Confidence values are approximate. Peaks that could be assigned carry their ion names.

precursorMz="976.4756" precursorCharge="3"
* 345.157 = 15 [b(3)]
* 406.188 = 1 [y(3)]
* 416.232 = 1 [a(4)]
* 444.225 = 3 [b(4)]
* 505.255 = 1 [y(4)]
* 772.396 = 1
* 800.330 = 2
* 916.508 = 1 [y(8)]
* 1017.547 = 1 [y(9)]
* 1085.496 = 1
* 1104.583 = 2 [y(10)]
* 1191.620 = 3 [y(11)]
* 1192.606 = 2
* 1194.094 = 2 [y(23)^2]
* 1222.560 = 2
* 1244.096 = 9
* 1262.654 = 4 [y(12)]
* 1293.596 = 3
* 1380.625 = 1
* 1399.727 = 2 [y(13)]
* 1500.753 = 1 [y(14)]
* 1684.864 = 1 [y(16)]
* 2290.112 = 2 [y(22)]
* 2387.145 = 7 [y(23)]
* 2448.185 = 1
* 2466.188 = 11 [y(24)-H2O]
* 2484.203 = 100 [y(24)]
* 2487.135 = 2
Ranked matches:
* TGWVPPMGSQSDALTHASSTGQIIVC(cam)AR [99%]
Chemical formula: C124H199N37O41S2; Theoretical neutral mass: 2926.4066 Da; Bonds covered: 14 of 27; Protein: Recombination-associated protein RdgC (rdgC, A0ABD0BTH9); Measured neutral mass: 2926.405 Da; Order taken from the database: T1-W3, M7-D12, A13-L14, G21-I24, C26-R28

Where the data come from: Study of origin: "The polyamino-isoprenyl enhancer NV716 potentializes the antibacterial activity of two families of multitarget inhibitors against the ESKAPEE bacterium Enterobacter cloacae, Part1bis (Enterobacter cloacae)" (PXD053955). This sample is of Enterobacter cloacae origin. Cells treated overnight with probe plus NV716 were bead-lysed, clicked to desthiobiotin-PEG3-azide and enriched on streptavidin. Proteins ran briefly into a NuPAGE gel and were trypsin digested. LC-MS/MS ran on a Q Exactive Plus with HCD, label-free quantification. Experimental condition: strain: ATCC 23355; material: cell lysate; extract: streptavidin enrichment of click-labelled proteins. Proteolytic enzyme: trypsin. The peptides were measured on Q Exactive Plus. Processing: isotope clusters collapsed and converted to charge 1; other peaks left as measured.